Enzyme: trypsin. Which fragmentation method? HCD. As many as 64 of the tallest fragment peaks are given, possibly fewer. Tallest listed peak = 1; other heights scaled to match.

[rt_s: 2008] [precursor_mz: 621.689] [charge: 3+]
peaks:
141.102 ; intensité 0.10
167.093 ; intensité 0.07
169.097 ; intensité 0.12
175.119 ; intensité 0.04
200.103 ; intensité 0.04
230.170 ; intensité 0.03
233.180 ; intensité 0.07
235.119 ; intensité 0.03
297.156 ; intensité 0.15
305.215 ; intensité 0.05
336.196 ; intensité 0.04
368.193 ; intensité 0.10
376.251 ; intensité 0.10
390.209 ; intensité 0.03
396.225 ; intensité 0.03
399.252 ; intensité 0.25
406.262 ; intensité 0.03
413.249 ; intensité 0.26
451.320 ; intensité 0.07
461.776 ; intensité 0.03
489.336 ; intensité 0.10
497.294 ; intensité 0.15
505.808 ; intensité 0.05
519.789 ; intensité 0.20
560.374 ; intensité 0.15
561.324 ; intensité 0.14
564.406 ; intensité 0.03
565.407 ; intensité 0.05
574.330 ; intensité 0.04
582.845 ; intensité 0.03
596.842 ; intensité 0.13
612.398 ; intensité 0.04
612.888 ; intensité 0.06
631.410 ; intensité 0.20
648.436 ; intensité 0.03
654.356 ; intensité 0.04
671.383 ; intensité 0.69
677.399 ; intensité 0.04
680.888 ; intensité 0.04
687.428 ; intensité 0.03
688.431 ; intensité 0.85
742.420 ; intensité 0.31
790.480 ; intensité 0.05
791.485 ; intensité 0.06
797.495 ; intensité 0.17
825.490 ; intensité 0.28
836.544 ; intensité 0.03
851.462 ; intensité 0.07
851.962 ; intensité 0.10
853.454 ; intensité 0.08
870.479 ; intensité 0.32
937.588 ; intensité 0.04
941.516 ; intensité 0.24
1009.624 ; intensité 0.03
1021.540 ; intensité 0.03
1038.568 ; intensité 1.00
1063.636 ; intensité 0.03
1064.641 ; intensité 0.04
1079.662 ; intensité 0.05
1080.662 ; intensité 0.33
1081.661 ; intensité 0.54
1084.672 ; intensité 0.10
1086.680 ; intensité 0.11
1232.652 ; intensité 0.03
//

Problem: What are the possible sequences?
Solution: [TMTpro]-ALAAGHPAQAPAINTR [99%]

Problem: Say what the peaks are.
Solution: int. PA-CO 141.102, int. PA 169.097, y1 175.119, int. AQ 200.103, int. HP 235.119, int. PAQ 297.156, cleaved tag 305.215, y6++ 336.196, int. PAQA 368.193, b1 376.251, y3 390.209, int. PAIN 396.225, b6++ 413.249, b7++ 461.776, b2 489.336, b8++ 497.294, y10++ 519.789, b3 560.374, b9++ 561.324, y5 574.330, b10++ 596.842, b4 631.410, y6-NH3 654.356, y6 671.383, b12++ 680.888, b5 688.431, y7 742.420, a6 797.495, b6 825.490, y8-NH3 853.454, y8 870.479, y9 941.516, y10-NH3 1021.540, y10 1038.568, y12 1232.652

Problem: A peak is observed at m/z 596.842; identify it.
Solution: Peak m/z 596.842 -> b10++: the first 10 residues (ALAAGHPAQA), charge 2+.

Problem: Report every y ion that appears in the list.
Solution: y1, y3, y5, y6, y7, y8, y9, y10 and y12.